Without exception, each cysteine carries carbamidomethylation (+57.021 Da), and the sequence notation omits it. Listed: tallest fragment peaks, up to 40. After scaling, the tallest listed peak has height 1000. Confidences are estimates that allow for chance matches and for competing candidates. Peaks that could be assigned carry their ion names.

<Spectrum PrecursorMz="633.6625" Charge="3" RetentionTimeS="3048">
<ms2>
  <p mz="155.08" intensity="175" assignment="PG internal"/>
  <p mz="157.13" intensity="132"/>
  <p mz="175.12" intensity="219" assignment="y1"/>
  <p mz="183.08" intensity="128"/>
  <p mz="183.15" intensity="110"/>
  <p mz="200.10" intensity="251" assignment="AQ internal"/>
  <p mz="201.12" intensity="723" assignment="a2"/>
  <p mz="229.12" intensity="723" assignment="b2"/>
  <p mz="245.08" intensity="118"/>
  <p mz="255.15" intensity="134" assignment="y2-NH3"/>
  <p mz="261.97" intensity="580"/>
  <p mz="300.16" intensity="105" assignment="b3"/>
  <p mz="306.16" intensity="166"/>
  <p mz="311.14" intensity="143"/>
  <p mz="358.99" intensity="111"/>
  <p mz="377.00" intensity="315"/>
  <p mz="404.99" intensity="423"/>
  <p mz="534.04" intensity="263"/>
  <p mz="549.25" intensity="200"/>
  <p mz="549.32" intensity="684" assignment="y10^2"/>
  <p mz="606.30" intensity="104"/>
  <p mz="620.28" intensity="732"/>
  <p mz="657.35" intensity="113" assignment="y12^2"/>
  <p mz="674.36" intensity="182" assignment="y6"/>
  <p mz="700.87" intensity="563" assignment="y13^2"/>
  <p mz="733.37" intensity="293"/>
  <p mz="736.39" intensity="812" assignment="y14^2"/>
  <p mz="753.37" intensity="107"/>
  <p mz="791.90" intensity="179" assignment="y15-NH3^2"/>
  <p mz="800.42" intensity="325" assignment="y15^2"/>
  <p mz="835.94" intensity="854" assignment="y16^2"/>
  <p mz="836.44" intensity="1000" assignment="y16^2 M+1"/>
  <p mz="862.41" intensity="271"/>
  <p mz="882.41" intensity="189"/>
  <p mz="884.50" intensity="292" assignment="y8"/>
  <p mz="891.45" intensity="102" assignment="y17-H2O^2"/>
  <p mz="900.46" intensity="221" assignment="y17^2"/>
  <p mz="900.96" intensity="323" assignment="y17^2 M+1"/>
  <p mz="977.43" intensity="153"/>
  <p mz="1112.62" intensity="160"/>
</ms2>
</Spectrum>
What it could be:
1. VEAQASTDGRPLPGFTPR: 0.99
Calculated mass: 1897.9646 Da | Precursor mass error: +0.6 ppm | Cleavages seen: 10 of 17

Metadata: The biological material was derived from Chlamydomonas reinhardtii. Peptides were produced with trypsin as the protease. Analysis was carried out on Orbitrap Exploris 480.